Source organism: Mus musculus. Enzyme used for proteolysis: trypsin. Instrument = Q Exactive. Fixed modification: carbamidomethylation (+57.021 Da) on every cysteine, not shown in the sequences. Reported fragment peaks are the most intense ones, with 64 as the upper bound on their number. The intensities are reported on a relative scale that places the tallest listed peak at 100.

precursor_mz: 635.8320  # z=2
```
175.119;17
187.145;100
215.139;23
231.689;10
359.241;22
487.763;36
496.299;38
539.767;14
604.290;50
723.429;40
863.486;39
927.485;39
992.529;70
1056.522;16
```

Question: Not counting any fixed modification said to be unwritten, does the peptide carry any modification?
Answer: Yes. Modification entry: oxidation on M5.

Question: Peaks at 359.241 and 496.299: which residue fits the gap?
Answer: gap=137.058; residue=histidine (H); residue mass=137.059

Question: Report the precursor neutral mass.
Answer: Multiplying (m/z − 1.00728) by 2 gives a neutral mass of 1269.649 Da.

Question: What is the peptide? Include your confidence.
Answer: TLEGM(ox)GAVHALR
Confidence: confident, 99%
Not ruled out: -

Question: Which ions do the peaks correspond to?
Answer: 187.145 [a2]; 992.529 [y10-64]; 723.429 [y7]; 863.486 [y9-64]; 927.485 [y9]; 496.299 [y4]; 215.139 [b2]; 359.241 [y3]; 175.119 [y1]; 1056.522 [y10]; 539.767 [b11-18(2+)]